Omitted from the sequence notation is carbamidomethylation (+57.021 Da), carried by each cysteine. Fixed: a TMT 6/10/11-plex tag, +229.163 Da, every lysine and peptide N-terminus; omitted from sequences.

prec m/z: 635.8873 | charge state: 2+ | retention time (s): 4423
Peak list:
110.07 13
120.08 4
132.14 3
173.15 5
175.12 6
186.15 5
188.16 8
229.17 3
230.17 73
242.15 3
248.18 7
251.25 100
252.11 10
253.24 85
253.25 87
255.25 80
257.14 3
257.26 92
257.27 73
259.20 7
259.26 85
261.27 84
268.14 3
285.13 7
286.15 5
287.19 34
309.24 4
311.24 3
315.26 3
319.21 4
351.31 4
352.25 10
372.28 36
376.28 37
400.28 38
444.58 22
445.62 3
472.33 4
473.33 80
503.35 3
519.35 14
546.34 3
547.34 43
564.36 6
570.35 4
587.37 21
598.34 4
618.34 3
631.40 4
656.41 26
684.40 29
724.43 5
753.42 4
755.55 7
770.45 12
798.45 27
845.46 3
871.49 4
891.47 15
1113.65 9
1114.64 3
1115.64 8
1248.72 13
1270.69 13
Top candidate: GIFHNPK
Estimated probability: 0.90
Theoretical neutral mass: 1269.7599 Da
Precursor error: +0.1 ppm
Matched intensity: 36%
Bonds covered: 6 of 6
Peak assignments:
* 110.07 = Imm-H
* 120.08 = Imm-F
* 230.17 = cleaved tag
* 259.20 = a1
* 287.19 = b1
* 372.28 = a2
* 376.28 = y1
* 400.28 = b2
* 473.33 = y2
* 519.35 = a3
* 547.34 = b3
* 570.35 = y3-NH3
* 587.37 = y3
* 656.41 = a4
* 684.40 = b4
* 724.43 = y4
* 770.45 = a5
* 798.45 = b5
* 871.49 = y5

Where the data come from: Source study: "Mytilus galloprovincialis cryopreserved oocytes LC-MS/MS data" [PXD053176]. The sample under study is from Mytilus galloprovincialis. Conditions of this sample: material: oocytes; multiplexed conditions: seawater control, DMSO 1.5 M, ethylene glycol 1.5 M, each cryoprotectant with flash freezing or monitored slow freezing; fraction: 7. The proteins had been digested by trypsin. Recorded on LTQ Orbitrap Elite.